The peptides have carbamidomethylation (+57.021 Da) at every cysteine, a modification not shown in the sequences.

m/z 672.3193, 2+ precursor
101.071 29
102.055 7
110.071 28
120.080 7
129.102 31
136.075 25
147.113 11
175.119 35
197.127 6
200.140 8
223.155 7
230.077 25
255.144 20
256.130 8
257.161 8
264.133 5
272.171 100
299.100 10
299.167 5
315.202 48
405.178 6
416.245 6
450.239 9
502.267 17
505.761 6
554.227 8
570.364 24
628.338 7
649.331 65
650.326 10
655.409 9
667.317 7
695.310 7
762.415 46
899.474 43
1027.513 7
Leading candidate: NDSQHLFTEPR
Posterior probability: 99%
Modified residues: none; Molecular formula: C57H86N18O20; Theoretical neutral mass: 1342.6266 Da; Error: -1.9 ppm; Share of listed intensity explained: 66%; Backbone bonds with an ion: 7 of 10; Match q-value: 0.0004; Protein's organism: Mus musculus; Measured neutral mass: 1342.624 Da; Order taken from the database: N1-D2, S3-Q4, T8-E9
Peak identities:
- 101.071: Q immonium
- 102.055: E immonium
- 110.071: H immonium
- 120.080: F immonium
- 175.119: y1
- 230.077: b2
- 255.144: y2-NH3
- 272.171: y2
- 299.100: b3-H2O
- 450.239: y7²⁺
- 502.267: y4
- 505.761: y8-NH3²⁺
- 649.331: y5
- 667.317: a6
- 695.310: b6
- 762.415: y6
- 899.474: y7

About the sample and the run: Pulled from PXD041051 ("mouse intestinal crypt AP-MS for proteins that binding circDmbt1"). Sampled organism(s): Mus musculus. Biotin-coupled circDmbt1 or control RNA probe bound to avidin magnetic beads, incubated with intestinal crypt protein extract; bound proteins eluted, silver stained and analysed by LC-MS/MS on a Q Exactive. Sample conditions: material: intestinal crypt protein extract; treatment: circDmbt1 RNA probe pull-down; extract: biotin RNA probe pull-down eluate. Digest: trypsin. Tandem mass spectra were obtained on Q Exactive by means of HCD fragmentation.